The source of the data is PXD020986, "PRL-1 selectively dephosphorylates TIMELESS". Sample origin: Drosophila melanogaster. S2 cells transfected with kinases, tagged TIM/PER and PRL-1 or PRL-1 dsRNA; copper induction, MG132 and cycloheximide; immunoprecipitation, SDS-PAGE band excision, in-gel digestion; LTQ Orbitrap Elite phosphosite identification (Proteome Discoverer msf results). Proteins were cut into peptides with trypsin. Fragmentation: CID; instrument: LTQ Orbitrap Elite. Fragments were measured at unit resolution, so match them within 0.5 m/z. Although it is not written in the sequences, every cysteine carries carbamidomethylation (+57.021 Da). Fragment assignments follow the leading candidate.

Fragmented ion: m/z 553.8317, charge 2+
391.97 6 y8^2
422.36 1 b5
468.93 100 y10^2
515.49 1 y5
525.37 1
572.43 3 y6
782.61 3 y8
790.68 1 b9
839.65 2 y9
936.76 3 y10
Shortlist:
1. GLPGPLGPTGLK (confidence 0.99)
Elemental formula: C51H87N13O14
Calculated monoisotopic mass: 1105.6495 Da
Precursor error: -0.6 ppm
Matched intensity: 99%
Backbone bonds with an ion: 7 of 11
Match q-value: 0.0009